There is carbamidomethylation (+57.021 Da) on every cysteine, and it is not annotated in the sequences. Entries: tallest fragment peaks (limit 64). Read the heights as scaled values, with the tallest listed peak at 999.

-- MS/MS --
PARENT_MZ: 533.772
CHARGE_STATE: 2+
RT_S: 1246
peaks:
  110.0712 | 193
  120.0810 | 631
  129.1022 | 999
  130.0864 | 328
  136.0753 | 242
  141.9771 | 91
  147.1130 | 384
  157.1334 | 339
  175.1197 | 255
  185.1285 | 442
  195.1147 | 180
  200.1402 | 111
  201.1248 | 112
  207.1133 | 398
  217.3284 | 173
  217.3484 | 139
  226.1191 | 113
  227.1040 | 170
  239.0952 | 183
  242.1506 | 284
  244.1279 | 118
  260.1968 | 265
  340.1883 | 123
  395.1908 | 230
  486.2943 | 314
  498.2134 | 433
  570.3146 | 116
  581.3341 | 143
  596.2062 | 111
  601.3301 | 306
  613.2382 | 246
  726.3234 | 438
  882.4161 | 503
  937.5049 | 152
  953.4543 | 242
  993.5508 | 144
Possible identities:
1. IAGVIDYCR	99%
Modified residues: only the fixed ones | Elemental formula: C46H75N13O14S | Share of listed intensity explained: 35% | Backbone bonds with an ion: 7 of 8 | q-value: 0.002 | Source protein: Sorting nexin/Vps5-like C-terminal domain-containing protein (H312_02974, A0A059EY26) | Residues: 142-150 | Protein's organism: Anncaliia algerae | Measured neutral mass: 1065.529 Da | Order taken from the database: Y7-C8
Annotation: 136.0753 immonium Y; 157.1334 a2; 175.1197 y1; 185.1285 b2; 242.1506 b3; 498.2134 y3; 613.2382 y4; 726.3234 y5; 882.4161 y7; 953.4543 y8

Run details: Sample organism: Anncaliia algerae. Spores germinated 2 h at 20 °C; polar tubes sonicated and purified by centrifugation; proteins extracted (total SDS/DTT, SDS, or sequential SDS then DTT), trypsin digested; nano-LC C18, Q Exactive HF-X, data-dependent acquisition, Mascot search. Recorded for this sample: material: purified polar tubes from germinated spores; extract: total extract: 2.5% SDS with 100 mM DTT. The peptides come from proteins digested with trypsin. Fragmentation | HCD.